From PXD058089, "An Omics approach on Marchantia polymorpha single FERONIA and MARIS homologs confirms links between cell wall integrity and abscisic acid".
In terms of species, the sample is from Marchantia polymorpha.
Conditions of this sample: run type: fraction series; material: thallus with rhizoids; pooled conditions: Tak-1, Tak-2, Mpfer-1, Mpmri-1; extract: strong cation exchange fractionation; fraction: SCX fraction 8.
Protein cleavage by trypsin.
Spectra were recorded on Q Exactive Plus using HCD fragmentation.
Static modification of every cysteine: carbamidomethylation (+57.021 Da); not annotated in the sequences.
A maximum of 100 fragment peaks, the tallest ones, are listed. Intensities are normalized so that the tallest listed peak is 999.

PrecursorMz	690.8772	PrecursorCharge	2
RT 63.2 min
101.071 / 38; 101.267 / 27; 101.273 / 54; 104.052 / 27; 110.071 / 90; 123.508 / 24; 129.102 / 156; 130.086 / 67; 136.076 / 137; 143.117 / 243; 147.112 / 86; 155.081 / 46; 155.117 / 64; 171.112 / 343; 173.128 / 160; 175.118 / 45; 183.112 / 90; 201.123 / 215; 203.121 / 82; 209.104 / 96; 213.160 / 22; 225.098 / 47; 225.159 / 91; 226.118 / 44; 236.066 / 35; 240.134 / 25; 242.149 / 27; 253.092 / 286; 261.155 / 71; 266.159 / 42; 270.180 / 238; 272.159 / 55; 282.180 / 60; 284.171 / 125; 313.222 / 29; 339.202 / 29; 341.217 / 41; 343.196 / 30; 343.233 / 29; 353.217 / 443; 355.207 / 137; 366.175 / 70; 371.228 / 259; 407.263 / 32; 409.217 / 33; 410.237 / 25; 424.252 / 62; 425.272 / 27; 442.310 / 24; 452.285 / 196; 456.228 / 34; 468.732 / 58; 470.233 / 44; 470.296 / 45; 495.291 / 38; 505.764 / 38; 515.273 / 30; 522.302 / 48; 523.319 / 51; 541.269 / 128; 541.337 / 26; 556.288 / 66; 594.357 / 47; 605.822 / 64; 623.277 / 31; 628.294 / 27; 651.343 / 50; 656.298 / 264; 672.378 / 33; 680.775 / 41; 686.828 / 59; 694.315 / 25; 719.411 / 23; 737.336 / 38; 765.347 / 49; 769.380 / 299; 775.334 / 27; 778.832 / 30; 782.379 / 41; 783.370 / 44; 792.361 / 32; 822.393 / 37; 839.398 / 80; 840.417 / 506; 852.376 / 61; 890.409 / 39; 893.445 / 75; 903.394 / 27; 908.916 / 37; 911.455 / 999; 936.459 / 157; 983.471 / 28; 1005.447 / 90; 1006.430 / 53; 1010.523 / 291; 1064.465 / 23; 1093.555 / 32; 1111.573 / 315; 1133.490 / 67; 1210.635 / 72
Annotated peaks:
ion	m/z
y1	147.112
y2	284.171
y3	355.207
y4	470.233
y5	541.269
y6	656.298
y7	769.380
y8	840.417
y9	911.455
y9²⁺	456.228
y10	1010.523
y10²⁺	505.764
y11	1111.573
y11²⁺	556.288
y12	1210.635
y12²⁺	605.822
b2	171.112
b3	270.180
b4	371.228
b5	470.296
b6	541.337
y1-H2O	129.102
y1-NH3	130.086
y2-H2O	266.159
y9-H2O	893.445
y11-H2O	1093.555
b4-H2O	353.217
b5-H2O	452.285
b6-H2O	523.319
b7-H2O	594.357
a2	143.117
a4	343.233
int(VT-CO)	173.128
int(VT-H2O)	183.112
int(VT)	201.123
int(AH)	209.104
int(IV)	213.160
int(VAA)	242.149
int(TVA)	272.159
int(TVAA)	343.196
imm. H	110.071
Ranked matches:
* GIVTVAALDADAHK [99%]
Mods: none | Molecular formula: C60H101N17O20 | Theoretical neutral mass: 1379.7409 Da | Precursor error: -0.7 ppm | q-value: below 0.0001 | Measured neutral mass: 1379.740 Da | Stretches of unproven order: G1-I2
Probably mixed in: VMQRPYDDQPGMEIYAR, 3+, precursor 690.32. Ions: y1 175.118, y3 409.217, b4 515.273, y4 522.302, y5 651.343, y6 782.379, b7 890.409, y8 936.459, b8 1005.447